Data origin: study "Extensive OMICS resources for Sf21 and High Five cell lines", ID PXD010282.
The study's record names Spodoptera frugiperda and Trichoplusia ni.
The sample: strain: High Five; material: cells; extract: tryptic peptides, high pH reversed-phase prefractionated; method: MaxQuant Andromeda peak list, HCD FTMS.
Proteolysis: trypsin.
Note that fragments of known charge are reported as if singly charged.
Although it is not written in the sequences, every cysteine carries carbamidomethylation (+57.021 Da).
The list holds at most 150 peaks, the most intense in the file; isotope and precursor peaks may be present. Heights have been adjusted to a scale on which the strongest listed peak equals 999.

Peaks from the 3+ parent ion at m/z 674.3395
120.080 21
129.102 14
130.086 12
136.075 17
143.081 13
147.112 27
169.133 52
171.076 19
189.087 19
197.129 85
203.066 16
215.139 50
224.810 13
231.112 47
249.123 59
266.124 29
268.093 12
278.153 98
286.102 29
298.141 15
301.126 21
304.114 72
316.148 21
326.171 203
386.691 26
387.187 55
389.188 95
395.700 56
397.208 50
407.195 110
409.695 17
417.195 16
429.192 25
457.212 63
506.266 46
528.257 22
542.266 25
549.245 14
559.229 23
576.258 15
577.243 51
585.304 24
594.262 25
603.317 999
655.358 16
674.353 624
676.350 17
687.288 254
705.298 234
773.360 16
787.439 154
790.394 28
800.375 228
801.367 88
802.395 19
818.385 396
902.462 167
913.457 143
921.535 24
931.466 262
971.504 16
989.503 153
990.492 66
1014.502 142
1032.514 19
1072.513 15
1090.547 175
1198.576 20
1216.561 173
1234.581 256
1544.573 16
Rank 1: EFYHQLLTSDLAPVEMK - 99%
Elemental formula: C92H141N21O28S
Mass error: -0.4 ppm
Explained intensity: 82%
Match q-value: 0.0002
From protein: Nipped-B protein (LOC113506996, A0A7E5WYT9)
Position in protein: 1528-1544
Species: Trichoplusia ni
Neutral mass: 2019.997 Da
Assignments: 147.11 -> y1; 278.15 -> y2; 407.20 -> y3; 506.27 -> y4; 603.32 -> y5; 787.44 -> y7; 902.46 -> y8; 989.50 -> y9; 1090.55 -> y10; 577.24 -> b4; 705.30 -> b5; 818.39 -> b6; 409.70 -> b6^2+; 931.47 -> b7; 1032.51 -> b8; 1234.58 -> b10; 129.10 -> y1-H2O; 130.09 -> y1-NH3; 389.19 -> y3-H2O; 585.30 -> y5-H2O; 559.23 -> b4-H2O; 687.29 -> b5-H2O; 800.38 -> b6-H2O; 801.37 -> b6-NH3; 913.46 -> b7-H2O; 1014.50 -> b8-H2O; 1216.56 -> b10-H2O; 249.12 -> a2; 549.25 -> a4; 169.13 -> int(PV-CO); 171.08 -> int(TS-H2O); 189.09 -> int(TS); 197.13 -> int(PV); 203.07 -> int(SD); 215.14 -> int(LT); 266.12 -> int(HQ); 286.10 -> int(TSD-H2O); 298.14 -> int(SDL-H2O); 304.11 -> int(TSD); 316.15 -> int(SDL); 326.17 -> int(PVE); 387.19 -> int(SDLA); 397.21 -> int(DLAP); 417.20 -> int(LTSD); 457.21 -> int(PVEM); 576.26 -> int(FYHQ); 120.08 -> immonium F; 136.08 -> immonium Y